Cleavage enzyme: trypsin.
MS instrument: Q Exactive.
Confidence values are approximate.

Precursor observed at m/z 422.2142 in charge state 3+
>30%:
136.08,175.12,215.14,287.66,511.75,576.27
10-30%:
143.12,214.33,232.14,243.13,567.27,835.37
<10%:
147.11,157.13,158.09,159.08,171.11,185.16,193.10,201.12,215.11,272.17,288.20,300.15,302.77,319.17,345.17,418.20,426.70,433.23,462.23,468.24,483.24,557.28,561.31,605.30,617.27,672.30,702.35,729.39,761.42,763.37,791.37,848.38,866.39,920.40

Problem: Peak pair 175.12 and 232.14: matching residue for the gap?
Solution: Delta = 57.02; match: glycine (G) (residue mass 57.02).

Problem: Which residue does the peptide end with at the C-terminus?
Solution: R, that is, arginine.

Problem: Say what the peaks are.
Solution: y(1)+ +R = 175.12; y(2)+ +G = 232.14; y(4)+ +GE = 418.20; y(5)++ +R = 287.66; y(6)++ +D = 345.17; y(7)++ +Y = 426.70; y(8)++ +L = 483.24; y(9)++ +G = 511.75; y(10)++ +E = 576.27; b(2)+ +LE = 243.13; b(3)+ +G = 300.15; y(1)-NH3+ = 158.09; y(2)-NH3+ = 215.11; y(5)-NH3+ = 557.28; y(6)-NH3+ = 672.30; y(7)-NH3+ = 835.37; y(10)-H2O++ = 567.27; a(2)+ = 215.14; internal GL-CO = 143.12; internal GL = 171.11; Imm-Y = 136.08

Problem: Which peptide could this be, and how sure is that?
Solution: LEGLYDRGEGR (very strong, 99%)

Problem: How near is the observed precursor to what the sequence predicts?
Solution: Using the theoretical m/z of 422.2142, one obtains an error of 0.0 ppm.